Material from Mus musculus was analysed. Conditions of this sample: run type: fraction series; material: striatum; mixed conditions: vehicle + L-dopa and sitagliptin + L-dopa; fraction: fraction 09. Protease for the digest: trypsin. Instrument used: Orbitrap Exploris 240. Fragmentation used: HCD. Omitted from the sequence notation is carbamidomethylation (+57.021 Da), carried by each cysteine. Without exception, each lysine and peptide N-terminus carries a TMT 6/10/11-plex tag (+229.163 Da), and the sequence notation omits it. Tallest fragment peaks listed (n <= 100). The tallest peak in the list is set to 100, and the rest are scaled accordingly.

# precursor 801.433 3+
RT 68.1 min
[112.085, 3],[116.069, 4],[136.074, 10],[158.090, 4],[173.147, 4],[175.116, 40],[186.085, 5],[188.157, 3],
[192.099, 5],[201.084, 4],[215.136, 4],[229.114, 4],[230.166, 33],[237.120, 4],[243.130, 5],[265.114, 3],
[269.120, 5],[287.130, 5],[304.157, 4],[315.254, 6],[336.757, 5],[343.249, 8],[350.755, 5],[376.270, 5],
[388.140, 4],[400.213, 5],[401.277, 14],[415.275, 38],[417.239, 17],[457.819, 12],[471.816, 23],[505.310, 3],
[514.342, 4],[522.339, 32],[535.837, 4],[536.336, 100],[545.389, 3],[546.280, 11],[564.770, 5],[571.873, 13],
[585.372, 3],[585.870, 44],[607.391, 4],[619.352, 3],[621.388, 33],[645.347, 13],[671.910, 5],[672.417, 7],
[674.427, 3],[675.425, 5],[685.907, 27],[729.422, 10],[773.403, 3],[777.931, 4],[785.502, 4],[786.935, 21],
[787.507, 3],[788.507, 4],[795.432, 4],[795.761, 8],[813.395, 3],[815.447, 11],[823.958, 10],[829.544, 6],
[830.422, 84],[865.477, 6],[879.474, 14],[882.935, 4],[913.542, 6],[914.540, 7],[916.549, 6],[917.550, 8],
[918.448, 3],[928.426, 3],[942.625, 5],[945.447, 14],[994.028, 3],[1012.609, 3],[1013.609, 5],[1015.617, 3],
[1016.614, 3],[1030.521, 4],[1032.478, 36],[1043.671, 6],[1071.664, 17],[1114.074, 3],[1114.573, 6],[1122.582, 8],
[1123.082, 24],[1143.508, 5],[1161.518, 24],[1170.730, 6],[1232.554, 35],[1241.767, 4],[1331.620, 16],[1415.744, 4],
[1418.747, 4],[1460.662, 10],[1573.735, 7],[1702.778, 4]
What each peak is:
- 175.116: y1
- 304.157: y2
- 417.239: y3
- 546.280: y4
- 645.347: y5
- 773.403: y6
- 830.422: y7
- 945.447: y8
- 1032.478: y9
- 1161.518: y10
- 1232.554: y11
- 1331.620: y12
- 1460.662: y13
- 1573.735: y14
- 1702.778: y15
- 1030.521: y16++
- 343.249: b1
- 350.755: b2++
- 829.544: b3
- 415.275: b3++
- 942.625: b4
- 471.816: b4++
- 1071.664: b5
- 536.336: b5++
- 1170.730: b6
- 585.870: b6++
- 1241.767: b7
- 621.388: b7++
- 685.907: b8++
- 729.422: b9++
- 786.935: b10++
- 815.447: b11++
- 879.474: b12++
- 158.090: y1-NH3
- 287.130: y2-NH3
- 400.213: y3-NH3
- 813.395: y7-NH3
- 928.426: y8-NH3
- 1143.508: y10-H2O
- 777.931: b10-H2O++
- 315.254: a1
- 1043.671: a5
- 795.432: p-H2O+++
- 795.761: p-NH3+++
- 186.085: internal GQ
- 201.084: internal AE
- 215.136: internal EL-CO
- 229.114: internal EV
- 243.130: internal EL
- 388.140: internal SDGQ
- 112.085: imm. R-NH3
- 230.166: cleaved tag
Likeliest peptide: LKELEVAESDGQVELER - very strong
Modifications: only the fixed ones | Explained intensity: 73% | Cleavages seen: 16 of 16 | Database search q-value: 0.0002 | Species: Mus musculus